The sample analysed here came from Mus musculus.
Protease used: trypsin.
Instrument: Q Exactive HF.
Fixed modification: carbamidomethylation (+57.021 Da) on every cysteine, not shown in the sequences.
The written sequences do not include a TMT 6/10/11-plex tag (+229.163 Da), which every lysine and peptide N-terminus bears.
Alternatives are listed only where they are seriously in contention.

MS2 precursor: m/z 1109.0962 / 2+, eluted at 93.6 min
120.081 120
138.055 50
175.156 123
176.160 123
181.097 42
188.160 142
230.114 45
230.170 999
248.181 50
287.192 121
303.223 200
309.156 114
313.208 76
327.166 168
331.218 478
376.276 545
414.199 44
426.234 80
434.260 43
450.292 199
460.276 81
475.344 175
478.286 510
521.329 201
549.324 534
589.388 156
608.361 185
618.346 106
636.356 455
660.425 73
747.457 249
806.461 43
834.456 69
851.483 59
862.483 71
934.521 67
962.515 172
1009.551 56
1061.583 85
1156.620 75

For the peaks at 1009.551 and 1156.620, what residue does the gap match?
Measured gap 147.069 versus residue mass 147.068: a match to phenylalanine (F).

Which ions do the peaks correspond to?
120.081 -> imm(F), 230.114 -> TQ internal, 230.170 -> intact tag, 303.223 -> a1, 309.156 -> PTQ-H2O internal, 327.166 -> PTQ internal, 331.218 -> b1, 376.276 -> y1, 414.199 -> SPTQ internal, 426.234 -> PTQV internal, 450.292 -> a2, 460.276 -> b2-H2O, 475.344 -> y2, 478.286 -> b2, 521.329 -> a3, 549.324 -> b3, 589.388 -> y3, 608.361 -> a4, 618.346 -> b4-H2O, 636.356 -> b4, 660.425 -> y4, 747.457 -> y5, 806.461 -> a6, 834.456 -> b6, 862.483 -> y6, 934.521 -> a7, 962.515 -> b7, 1009.551 -> y7, 1061.583 -> b8, 1156.620 -> y8

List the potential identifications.
TFASPTQVFFDSANVK
Estimated confidence: 99%

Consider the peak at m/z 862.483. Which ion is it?
m/z 862.483 is identified as y6, representing the last 6 residues (DSANVK), charge 1+.

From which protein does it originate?
ATP synthase F(1) complex subunit delta, mitochondrial (Atp5f1d, Q9D3D9), residues 41 to 56.

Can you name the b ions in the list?
b1, b2, b3, b4, b6, b7 and b8.

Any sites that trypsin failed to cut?
None present.